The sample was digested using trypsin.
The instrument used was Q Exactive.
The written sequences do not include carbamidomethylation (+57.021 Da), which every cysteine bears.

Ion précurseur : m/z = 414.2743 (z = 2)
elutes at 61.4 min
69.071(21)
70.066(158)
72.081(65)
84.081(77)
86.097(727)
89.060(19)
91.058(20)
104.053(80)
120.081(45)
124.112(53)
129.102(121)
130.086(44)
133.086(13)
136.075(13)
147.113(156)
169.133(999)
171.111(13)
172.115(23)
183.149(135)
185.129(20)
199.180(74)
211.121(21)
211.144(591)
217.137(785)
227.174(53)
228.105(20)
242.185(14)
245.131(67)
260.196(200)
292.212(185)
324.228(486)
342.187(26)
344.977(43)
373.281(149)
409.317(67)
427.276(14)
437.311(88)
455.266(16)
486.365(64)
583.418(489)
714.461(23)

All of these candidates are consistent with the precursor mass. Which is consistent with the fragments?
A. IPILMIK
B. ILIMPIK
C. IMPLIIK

Choice C (IMPLIIK). The b and y ion matches total 6 for A, 4 for B and 10 for C.

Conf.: 99%
Peak labels:
- y1 +K, 147.113
- y2 +I, 260.196
- y3 +I, 373.281
- y4 +L, 486.365
- y5 +P, 583.418
- y5++, 292.212
- y6 +M, 714.461
- b2 +IM, 245.131
- b3 +P, 342.187
- b4 +L, 455.266
- y1-H2O, 129.102
- y1-NH3, 130.086
- y2-H2O, 242.185
- a2, 217.137
- a4, 427.276
- PL-CO internal, 183.149
- LI-CO internal, 199.180
- PL internal, 211.144
- LI internal, 227.174
- PLI internal, 324.228
- PLII internal, 437.311
- immonium P, 70.066
- immonium K-NH3, 84.081
- immonium L/I, 86.097
- immonium M, 104.053